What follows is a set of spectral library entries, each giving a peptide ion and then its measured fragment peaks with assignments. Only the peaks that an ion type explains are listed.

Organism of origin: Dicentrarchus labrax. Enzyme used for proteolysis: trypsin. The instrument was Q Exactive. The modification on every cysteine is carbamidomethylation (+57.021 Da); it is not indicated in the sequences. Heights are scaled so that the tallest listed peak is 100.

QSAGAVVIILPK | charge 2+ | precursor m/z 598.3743
84.045 19 imm. Q-17
84.081 36 imm. K-17
86.097 100 imm. L/I
101.071 19 a1
129.066 10 int AG
129.102 67 y1-18
130.086 14 y1-17
147.113 25 y1
188.103 11 a2
198.087 10 b2-18
199.072 7 b2-17
216.098 11 b2
226.155 9 y2-18
244.165 72 y2
270.108 10 b3-17
287.135 9 b3
326.243 10 int VII
327.130 36 b4-17
357.249 17 y3
398.166 22 b5-17
425.311 9 int VVII
470.334 8 y4
497.235 7 b6-17
583.417 12 y5
589.366 9 parent-18^2+
595.319 13 b7-18
682.484 13 y6
708.405 16 b8-18
781.552 9 y7
821.489 15 b9-18
980.648 7 y10
Posterior probability: 0.99

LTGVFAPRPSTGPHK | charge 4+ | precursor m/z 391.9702
110.072 16 imm. H
120.081 100 imm. F
129.102 86 y1-18
130.086 12 y1-17
131.082 8 int TG-28
147.113 14 y1
157.097 11 int GV
159.076 20 int TG
187.144 33 a2
191.118 21 y3^2+
215.139 12 b2
219.113 10 int FA
235.119 7 int PH
254.161 10 int PR
258.145 10 int TGV
304.165 8 int GVF
381.224 8 y3
479.764 10 y9-18^2+
488.769 38 y9^2+
524.288 25 y10^2+
588.817 7 y11-18^2+
596.316 12 int PRPSTG
597.822 56 y11^2+
667.352 9 y13-17^2+
675.867 8 y13^2+
723.377 13 y7
976.532 9 y9
Posterior probability: 0.99

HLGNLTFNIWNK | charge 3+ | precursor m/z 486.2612
110.071 34 imm. H
120.081 100 imm. F
129.102 25 y1-18
130.086 9 y1-17
147.113 11 y1
159.092 20 imm. W
200.139 10 int NL-28
223.155 16 a2
228.135 6 int NL
244.129 6 y2-17
251.150 33 b2
261.156 22 y2
262.118 14 int FN
290.160 5 b3-18
301.129 6 int WN
309.671 5 b6-18^2+
375.201 8 int FNI
422.214 42 b4
447.235 20 y3
507.303 13 a5
535.298 32 b5
560.317 6 y4
618.336 13 b6-18
674.360 14 y5
821.431 14 y6
Posterior probability: 0.99

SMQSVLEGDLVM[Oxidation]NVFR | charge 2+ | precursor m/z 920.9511
175.119 34 y1
191.085 28 a2
219.080 21 b2
322.187 31 y2
347.138 27 b3
416.160 57 b4-18
535.297 22 y4
682.334 18 y5
717.404 25 y6-64
830.489 32 y7-64
894.484 22 y7
1002.538 58 y9-64
1066.534 45 y9
1131.578 56 y10-64
1195.573 36 y10
1244.660 100 y11-64
1308.659 65 y11
1430.770 21 y13-64
1494.762 22 y13
Posterior probability: 0.99